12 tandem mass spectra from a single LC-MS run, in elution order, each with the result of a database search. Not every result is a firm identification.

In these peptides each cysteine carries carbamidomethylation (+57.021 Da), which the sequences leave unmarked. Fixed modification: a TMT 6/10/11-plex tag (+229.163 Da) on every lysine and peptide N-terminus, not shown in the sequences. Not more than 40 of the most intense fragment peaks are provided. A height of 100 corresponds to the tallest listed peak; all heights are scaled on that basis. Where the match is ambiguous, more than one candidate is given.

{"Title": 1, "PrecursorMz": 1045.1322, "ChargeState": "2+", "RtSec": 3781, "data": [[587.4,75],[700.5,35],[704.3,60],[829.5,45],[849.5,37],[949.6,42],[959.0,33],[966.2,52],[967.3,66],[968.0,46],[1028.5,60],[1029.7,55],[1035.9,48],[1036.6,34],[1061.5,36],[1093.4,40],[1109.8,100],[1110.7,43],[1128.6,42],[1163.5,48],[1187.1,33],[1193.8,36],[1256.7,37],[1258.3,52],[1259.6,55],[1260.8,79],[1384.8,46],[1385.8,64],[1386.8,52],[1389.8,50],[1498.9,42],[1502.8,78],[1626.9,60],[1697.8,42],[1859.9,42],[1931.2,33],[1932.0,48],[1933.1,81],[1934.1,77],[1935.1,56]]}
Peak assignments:
704.3 y4
1061.5 y7
1260.8 y9
1389.8 y10
1502.8 y11
587.4 b1
700.5 b2
829.5 b3
1028.5 b5
1256.7 b7
1385.8 b8
1498.9 b9
1626.9 b10
1035.9 precursor-H2O^2
1386.8 b8 13C
What it could be:
1. KLEAQVQ(+0.98)ELQSK (prob. 75%)
2. KLEAQ(+0.98)VQELQSK (prob. 15%)

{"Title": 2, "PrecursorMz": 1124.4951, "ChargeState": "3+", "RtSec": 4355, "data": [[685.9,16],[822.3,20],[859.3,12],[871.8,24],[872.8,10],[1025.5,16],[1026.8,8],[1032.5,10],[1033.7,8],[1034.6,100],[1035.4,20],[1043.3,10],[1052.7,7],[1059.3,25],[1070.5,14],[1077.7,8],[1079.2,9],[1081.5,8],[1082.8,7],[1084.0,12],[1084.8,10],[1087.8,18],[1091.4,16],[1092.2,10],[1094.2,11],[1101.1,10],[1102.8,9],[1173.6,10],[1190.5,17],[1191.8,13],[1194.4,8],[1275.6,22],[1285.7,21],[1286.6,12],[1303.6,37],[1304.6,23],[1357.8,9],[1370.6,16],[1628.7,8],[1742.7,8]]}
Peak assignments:
859.3 y4
1370.6 y9
685.9 y9^2
1742.7 y12
871.8 y12^2
1034.6 y16^2
1091.4 y17^2
822.3 b5
1032.5 b7
1190.5 b9
1303.6 b10
1628.7 y11-NH3
1285.7 b10-H2O
1275.6 y21^2 or a10
1304.6 b10 13C
What it could be:
1. SCACNPLGTIPGGN(+0.98)PCDSETGHCYCK (prob. 65%)
2. SCACNPLGTIPGGNPCDSETGHCYCK at M+1 (prob. 20%)

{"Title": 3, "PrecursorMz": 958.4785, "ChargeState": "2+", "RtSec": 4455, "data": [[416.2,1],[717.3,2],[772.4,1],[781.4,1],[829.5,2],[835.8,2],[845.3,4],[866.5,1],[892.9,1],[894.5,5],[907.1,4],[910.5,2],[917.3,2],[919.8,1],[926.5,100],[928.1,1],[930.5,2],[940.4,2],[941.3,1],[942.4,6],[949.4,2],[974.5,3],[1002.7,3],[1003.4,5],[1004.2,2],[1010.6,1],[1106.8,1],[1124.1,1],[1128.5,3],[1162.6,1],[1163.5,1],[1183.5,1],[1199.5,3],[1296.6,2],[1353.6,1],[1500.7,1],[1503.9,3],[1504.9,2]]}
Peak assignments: -
What it could be: unknown

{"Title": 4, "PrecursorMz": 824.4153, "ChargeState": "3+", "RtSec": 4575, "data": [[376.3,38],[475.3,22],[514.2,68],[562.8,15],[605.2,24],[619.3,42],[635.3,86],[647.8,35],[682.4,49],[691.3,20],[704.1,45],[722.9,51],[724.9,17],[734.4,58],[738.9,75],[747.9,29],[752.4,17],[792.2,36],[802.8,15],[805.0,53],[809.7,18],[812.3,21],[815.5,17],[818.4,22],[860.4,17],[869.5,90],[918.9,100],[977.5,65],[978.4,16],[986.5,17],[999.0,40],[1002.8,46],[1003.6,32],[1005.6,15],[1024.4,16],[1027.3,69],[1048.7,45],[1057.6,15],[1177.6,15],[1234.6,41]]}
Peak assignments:
376.3 y1
475.3 y2
635.3 y3
734.4 y4
977.5 y6
1177.6 y8
1234.6 y9
722.9 y11^2
1057.6 y16^2
752.4 b4
1027.3 b6
514.2 b6^2
562.8 b7^2
619.3 b8^2
647.8 b9^2
691.3 b10^2
747.9 b11^2
805.0 b12^2
869.5 b13^2
918.9 b14^2
999.0 b15^2
1048.7 b16^2
682.4 b10-H2O^2
738.9 b11-H2O^2
860.4 y13^2 or b13-H2O^2
818.4 precursor-H2O^3
978.4 y6 13C
What it could be:
1. QPCHCDPIGSLNEVCVK (prob. 99%)
Modified residues: only the fixed ones
Precursor mass error: +2.8 ppm
Specificity: one end was not made by the enzyme

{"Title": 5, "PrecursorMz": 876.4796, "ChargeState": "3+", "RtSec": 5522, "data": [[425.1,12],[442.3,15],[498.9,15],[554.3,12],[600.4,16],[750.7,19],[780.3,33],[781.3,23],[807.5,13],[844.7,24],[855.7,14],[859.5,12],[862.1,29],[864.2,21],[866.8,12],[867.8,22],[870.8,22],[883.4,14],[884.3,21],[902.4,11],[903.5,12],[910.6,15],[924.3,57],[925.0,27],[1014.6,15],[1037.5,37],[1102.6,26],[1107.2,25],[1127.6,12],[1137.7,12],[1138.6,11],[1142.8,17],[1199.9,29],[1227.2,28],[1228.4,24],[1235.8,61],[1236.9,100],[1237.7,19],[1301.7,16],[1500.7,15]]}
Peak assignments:
425.1 y3
554.3 y4
780.3 y6
1137.7 y7
1500.7 y10
807.5 y11^2
864.2 y12^2
1107.2 y17^2
1142.8 y18^2
600.4 b4
1127.6 b9
924.3 b13^2
1037.5 b15^2
1227.2 b18^2
883.4 b7-H2O
1014.6 b8 or y15^2
870.8 precursor-H2O^3
1138.6 y7 13C
What it could be:
1. NAGQTVTIIAQ(+0.98)YKPEEYSR (prob. 45%)

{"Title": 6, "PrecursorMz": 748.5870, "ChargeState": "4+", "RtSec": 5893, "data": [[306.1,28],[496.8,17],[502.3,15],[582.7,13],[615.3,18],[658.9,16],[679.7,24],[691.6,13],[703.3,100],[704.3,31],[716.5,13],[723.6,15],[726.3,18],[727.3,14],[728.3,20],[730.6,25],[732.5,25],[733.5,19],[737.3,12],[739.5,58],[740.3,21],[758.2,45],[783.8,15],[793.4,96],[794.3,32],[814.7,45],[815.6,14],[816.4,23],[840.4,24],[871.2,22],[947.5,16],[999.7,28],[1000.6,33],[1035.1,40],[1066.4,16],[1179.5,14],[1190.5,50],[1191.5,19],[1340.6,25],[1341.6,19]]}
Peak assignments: -
What it could be: unassigned

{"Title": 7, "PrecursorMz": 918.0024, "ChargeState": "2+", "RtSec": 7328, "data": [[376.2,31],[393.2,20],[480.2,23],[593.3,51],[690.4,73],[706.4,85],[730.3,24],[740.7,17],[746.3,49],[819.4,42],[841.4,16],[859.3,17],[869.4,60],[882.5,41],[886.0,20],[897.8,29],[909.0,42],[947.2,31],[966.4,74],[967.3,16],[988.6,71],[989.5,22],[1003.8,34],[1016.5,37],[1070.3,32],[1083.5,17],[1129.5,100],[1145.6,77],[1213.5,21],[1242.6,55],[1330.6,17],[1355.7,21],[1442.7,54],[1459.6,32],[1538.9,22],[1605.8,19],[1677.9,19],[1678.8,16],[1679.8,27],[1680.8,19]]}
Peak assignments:
376.2 y1
690.4 y4
819.4 y5
966.4 y6
1129.5 y7
1242.6 y8
1355.7 y9
1442.7 y10
393.2 b1
480.2 b2
593.3 b3
706.4 b4
869.4 b5
1016.5 b6
1145.6 b7
1330.6 b9
1459.6 b10
841.4 a5
909.0 precursor-H2O^2
967.3 y6 13C
What it could be:
1. YSLLYFEGQEK (prob. 99%)
Modified residues: only the fixed ones
Precursor mass error: -0.9 ppm
Specificity: one end was not made by the enzyme

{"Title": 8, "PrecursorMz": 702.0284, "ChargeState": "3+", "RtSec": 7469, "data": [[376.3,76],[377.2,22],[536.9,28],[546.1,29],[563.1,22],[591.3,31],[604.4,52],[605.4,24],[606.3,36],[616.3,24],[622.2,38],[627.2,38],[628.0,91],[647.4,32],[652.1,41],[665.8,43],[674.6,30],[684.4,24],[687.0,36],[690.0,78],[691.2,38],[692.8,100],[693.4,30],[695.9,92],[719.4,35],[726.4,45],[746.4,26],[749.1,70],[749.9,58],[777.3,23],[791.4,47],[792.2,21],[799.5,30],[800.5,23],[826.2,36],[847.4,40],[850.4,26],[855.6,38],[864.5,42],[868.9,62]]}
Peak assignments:
376.3 y1
604.4 y3
719.4 y4
850.4 y5
546.1 b8^2
627.2 b9^2
692.8 b10^2
864.5 b13^2
536.9 b8-H2O^2
695.9 precursor-H2O^3
377.2 y1 13C
605.4 y3 13C
What it could be:
1. QFLNAESAYMDPMK at M+1 (prob. 90%)
Modified residues: only the fixed ones

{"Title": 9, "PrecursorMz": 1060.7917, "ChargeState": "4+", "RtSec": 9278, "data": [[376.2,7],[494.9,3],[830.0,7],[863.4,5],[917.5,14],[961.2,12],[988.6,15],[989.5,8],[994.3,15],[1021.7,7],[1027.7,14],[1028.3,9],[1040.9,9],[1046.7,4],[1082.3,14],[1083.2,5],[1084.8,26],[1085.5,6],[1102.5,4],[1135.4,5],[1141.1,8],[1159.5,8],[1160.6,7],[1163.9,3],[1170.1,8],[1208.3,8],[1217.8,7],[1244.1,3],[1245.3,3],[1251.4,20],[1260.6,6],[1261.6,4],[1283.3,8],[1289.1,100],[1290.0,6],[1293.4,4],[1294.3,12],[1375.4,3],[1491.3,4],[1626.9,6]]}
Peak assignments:
376.2 y1
988.6 y7
494.9 y7^2
1102.5 y8
1159.5 y9
1260.6 y10
1283.3 y33^3
1082.3 b17^2
1244.1 b20^2
830.0 b20^3
1375.4 b22^2
917.5 b22^3
961.2 b23^3
1027.7 b25^3
1084.8 b27^3
1208.3 b31^3
1085.5 y8-NH3
989.5 y7 13C
1160.6 y9 13C
1261.6 y10 13C
What it could be:
1. YLSDHSFLVSQGDREQAPNLVYMVTGNPASDEIK at M+1 (prob. 80%)
2. YLSDHSFLVSQGDREQAPNLVYMVTGN(+0.98)PASDEIK (prob. 10%)
3. YLSDHSFLVSQGDREQAPN(+0.98)LVYMVTGNPASDEIK (prob. 5%)

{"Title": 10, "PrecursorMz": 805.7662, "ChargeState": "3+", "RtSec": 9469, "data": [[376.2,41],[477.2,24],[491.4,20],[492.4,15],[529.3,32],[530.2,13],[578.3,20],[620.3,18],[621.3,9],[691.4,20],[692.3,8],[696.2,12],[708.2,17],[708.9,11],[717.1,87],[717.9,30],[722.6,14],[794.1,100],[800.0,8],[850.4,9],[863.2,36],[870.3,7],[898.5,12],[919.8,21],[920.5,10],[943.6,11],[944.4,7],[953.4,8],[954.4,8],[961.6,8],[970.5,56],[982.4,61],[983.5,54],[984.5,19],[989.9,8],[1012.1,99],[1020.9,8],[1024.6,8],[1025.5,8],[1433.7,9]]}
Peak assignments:
376.2 y1
491.4 y2
620.3 y3
691.4 y4
953.4 y6
477.2 y6^2
1024.6 y7
717.1 y11^2
529.3 b3
870.3 b6
696.2 b11^2
863.2 b14^2
898.5 b15^2
1020.9 b17^2
954.4 b16-H2O^2 or b16-NH3^2
800.0 precursor-H2O^3
530.2 b3 13C
621.3 y3 13C
692.3 y4 13C
What it could be:
1. DAIPEN(+0.98)LPPLTADFAEDK (prob. 75%)

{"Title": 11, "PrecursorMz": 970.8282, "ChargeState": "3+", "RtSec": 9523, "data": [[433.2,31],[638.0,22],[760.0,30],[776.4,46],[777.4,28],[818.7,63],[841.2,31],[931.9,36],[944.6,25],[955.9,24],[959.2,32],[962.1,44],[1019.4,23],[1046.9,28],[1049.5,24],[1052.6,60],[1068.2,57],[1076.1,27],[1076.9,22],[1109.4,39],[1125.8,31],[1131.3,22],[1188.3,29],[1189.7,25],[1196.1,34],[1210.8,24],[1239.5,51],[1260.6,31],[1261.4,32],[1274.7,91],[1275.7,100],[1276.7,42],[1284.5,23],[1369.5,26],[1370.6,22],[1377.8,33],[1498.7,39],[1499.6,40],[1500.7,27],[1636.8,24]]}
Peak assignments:
433.2 y2
1049.5 y7
1275.7 y9
1068.2 y16^2
1125.8 y17^2
1210.8 y19^2
1284.5 y20^2
776.4 b5
1109.4 b8
1369.5 b10
1498.7 b11
818.7 b12^2
1239.5 b19^2
777.4 b5 13C
1276.7 y9 13C
1370.6 b10 13C
1499.6 b11 13C
What it could be:
1. NFIGDYIGMEEHPELQQ(+0.98)FVGK (prob. 35%)
2. NFIGDYIGMEEHPELQ(+0.98)QFVGK (prob. 35%)

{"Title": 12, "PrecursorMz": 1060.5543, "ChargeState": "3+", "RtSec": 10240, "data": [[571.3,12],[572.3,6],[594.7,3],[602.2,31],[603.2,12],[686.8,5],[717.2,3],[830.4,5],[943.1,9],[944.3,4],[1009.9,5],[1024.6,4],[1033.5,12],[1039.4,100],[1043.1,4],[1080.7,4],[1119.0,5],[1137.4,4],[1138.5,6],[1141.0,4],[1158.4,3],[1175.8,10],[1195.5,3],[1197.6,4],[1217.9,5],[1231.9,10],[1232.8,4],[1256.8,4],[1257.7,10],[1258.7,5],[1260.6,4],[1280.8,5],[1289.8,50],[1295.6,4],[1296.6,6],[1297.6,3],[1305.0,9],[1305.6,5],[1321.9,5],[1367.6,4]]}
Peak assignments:
602.2 y6
717.2 y7
830.4 y8
1137.4 y11
1295.6 y13
1305.0 y26^2
571.3 b3
943.1 b16^2
1119.0 b20^2
1175.8 b21^2
1231.9 b22^2
1289.8 b23^2
572.3 b3 13C
603.2 y6 13C
What it could be:
1. DLLPSDM(+15.99)AVALLEAQ(+0.98)AGTGHIIDPATSAR (prob. 45%)
2. DLLP(+15.99)SDMAVALLEAQ(+0.98)AGTGHIIDPATSAR (prob. 10%)

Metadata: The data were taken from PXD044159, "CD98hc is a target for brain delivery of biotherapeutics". The sample was obtained from Homo sapiens. Peptides were generated by digestion with trypsin. Fragmentation was carried out by CID, with Orbitrap Fusion as the instrument. Fragments were measured at unit resolution, so match them within 0.5 m/z.